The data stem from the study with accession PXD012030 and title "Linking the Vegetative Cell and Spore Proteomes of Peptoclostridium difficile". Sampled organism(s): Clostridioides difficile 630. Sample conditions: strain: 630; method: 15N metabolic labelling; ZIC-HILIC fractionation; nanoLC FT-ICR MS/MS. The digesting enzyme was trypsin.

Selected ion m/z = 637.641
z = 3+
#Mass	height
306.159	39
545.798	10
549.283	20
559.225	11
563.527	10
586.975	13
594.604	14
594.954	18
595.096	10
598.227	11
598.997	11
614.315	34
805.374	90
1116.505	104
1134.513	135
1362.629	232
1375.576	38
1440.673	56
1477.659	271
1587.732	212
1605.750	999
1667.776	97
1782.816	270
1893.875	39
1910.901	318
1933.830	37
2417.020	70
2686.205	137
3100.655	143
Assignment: KDVEFGELNSQDKDMR
Match confidence: 90%
Monoisotopic mass: 1909.8840 Da; Matched intensity: 66%; Cleavages seen: 5 of 15; From protein: Leucine--tRNA ligase (leuS, Q182K8); Protein positions: 633-648; Organism: Clostridioides difficile; Precursor neutral mass: 1909.901 Da; Order taken from the database: V3-E7, L8-D12, K13-D14, M15-R16
Assignments: y2 306.16, y4 549.28, b7 805.37, b12 1362.63, b14-H2O 1587.73, b14 1605.75, y14 1667.78, y15 1782.82, p 1910.90